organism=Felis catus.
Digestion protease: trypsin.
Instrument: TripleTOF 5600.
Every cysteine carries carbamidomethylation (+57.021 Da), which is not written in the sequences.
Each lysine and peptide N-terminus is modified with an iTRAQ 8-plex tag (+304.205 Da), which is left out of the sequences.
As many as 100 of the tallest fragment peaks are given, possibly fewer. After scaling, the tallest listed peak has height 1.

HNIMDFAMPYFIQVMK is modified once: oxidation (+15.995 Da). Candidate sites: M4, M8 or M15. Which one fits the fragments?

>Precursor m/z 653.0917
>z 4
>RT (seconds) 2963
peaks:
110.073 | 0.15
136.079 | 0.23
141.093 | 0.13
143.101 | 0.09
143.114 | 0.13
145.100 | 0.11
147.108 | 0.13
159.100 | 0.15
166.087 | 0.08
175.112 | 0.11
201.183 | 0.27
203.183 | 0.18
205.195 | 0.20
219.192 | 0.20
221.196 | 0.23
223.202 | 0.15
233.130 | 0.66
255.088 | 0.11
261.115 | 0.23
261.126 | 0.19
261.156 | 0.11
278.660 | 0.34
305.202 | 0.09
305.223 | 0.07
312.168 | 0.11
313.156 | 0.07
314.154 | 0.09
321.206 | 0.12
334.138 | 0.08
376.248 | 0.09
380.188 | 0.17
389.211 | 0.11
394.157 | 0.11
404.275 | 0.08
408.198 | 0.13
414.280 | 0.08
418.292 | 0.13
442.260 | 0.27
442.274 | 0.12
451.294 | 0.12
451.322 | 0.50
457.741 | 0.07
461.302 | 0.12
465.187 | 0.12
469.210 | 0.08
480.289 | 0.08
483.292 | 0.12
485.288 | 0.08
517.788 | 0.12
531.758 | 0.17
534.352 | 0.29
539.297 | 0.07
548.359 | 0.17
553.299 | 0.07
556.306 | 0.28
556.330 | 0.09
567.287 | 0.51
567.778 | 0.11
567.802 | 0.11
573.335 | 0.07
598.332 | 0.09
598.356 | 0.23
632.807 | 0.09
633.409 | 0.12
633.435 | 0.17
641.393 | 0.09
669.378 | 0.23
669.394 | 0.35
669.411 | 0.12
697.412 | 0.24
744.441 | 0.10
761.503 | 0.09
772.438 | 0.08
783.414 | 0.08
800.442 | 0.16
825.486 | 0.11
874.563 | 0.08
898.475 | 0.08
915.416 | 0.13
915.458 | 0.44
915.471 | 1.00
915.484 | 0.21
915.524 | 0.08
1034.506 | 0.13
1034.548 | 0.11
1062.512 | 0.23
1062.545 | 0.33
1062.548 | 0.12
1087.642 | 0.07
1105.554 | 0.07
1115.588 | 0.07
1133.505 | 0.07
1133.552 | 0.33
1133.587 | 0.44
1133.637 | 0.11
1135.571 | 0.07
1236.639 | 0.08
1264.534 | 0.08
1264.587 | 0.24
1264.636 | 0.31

The modification is located at M15, i.e. HNIMDFAMPYFIQVM(+15.99)K. For y_2 at 598.356, y_3 at 697.412 and b_8 at 1264.636, M15 gives a match and placement on M8 gives none. M15 accounts for b_7²⁺ at 567.287, b_5 at 915.471 and b_7 at 1133.587, which M4 cannot do.

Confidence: very strong
Assigned peaks: 110.073 (immonium H), 278.660 (b_2²⁺), 414.280 (a_1), 442.274 (b_1), 451.322 (y_1), 539.297 (b_2-NH3), 556.306 (b_2), 567.287 (b_7²⁺), 598.356 (y_2), 632.807 (b_8²⁺), 641.393 (a_3), 669.394 (b_3), 697.412 (y_3), 783.414 (b_4-NH3), 800.442 (b_4), 825.486 (y_4), 915.471 (b_5), 1034.548 (a_6), 1062.545 (b_6), 1133.587 (b_7), 1264.636 (b_8)